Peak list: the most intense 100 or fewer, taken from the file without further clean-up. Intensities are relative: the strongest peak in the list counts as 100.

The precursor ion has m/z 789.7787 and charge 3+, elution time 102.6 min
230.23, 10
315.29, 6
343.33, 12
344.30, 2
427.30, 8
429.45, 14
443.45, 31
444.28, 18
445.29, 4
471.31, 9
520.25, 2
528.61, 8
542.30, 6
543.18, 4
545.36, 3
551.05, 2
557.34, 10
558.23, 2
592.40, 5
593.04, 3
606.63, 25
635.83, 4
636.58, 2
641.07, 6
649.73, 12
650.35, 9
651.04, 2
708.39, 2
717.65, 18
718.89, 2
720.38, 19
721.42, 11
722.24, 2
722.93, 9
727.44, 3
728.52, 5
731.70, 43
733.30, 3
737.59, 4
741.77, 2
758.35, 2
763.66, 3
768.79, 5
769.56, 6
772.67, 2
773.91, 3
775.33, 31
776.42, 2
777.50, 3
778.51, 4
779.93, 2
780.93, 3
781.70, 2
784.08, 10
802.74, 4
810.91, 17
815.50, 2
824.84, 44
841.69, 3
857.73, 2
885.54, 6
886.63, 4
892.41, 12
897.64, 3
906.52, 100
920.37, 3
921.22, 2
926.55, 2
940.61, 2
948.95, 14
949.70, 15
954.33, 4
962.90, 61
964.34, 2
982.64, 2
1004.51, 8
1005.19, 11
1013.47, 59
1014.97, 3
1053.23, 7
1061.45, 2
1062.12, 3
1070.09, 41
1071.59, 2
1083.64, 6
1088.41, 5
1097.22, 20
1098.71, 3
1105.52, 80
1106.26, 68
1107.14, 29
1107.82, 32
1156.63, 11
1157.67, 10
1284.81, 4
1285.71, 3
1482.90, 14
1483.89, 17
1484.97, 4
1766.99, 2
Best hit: (+229.16)-IQGK(+229.16)PTQSYWYLPTAR 99%
Error: -0.4 ppm; Matched intensity: 50%; Bonds covered: 12 of 15; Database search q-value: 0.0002; Protein match: Transmembrane protein (PAPYR_2626, A0ABQ8US48); Measured neutral mass: 2366.314 Da; Stretches of unproven order: G3-K4, P13-A15
Fragment assignments: 906.52 y7, 962.90 b12^2+, 1013.47 y15^2+, 824.84 b10^2+, 731.70 b9^2+, 443.45 b4^2+ or a2, 606.63 b7^2+, 1097.22 b15^2+, 720.38 y6, 444.28 y4, 1482.90 y12, 948.95 y14^2+, 343.33 b1, 649.73 b8^2+, 1156.63 y9, 721.42 y6 M+1, 1157.67 y9 M+1, 784.08 precursor-H2O^3+, 557.34 y5, 471.31 b2, 1004.51 y15-NH3^2+ or y15-H2O^2+, 427.30 y4-NH3, 1083.64 b6, 315.29 a1, 885.54 b4, 445.29 y4 M+1, 1284.81 y10, 886.63 b4 M+1, 1285.71 y10 M+1, 558.23 y5 M+1, 815.50 b10-H2O^2+, 982.64 b5

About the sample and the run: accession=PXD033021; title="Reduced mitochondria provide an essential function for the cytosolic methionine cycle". The sample was prepared from Paratrimastix pyriformis. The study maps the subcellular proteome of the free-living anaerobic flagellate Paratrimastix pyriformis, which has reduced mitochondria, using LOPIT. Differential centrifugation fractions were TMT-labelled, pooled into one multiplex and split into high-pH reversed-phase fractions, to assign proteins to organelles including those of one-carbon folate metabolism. Experimental condition: material: cells; tmt channels: differential centrifugation subcellular fractions (LOPIT). Protein cleavage by trypsin. MS2 spectra: CID, acquired on Orbitrap Fusion. Fragment masses are of low resolution, good to about 0.5 m/z.